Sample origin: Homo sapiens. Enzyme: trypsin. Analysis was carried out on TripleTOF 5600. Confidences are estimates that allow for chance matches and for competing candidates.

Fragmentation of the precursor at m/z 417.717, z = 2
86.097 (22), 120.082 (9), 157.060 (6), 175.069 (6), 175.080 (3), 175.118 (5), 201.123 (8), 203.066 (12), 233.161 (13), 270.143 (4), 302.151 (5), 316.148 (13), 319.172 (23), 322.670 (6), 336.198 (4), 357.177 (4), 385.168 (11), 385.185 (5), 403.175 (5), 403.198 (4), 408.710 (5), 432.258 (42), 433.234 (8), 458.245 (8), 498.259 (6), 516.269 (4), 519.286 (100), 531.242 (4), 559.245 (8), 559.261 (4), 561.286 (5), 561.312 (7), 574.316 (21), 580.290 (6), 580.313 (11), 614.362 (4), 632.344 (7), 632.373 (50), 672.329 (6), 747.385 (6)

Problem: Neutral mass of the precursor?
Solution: It is 833.419 Da, since (m/z − 1.00728) × 2 gives that value.

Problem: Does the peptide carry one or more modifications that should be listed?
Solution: Negative.

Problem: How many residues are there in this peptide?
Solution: A total of 8 residues.

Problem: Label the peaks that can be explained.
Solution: 519.286: y5, 632.373: y6, 432.258: y4, 319.172: y3, 86.097: Imm-L/I, 316.148: b3, 203.066: b2, 385.168: b4-H2O, 201.123: internal LS, 175.069: a2, 498.259: b5-H2O, 408.710: parent-H2O++, 403.175: b4, 175.118: y1, 302.151: y3-NH3, 614.362: y6-H2O, 516.269: b5

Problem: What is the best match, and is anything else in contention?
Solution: SDLSLGSR, firm, 99%

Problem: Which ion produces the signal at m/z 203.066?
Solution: For m/z 203.066, the assignment is b2: the first 2 residues (SD), charge 1+.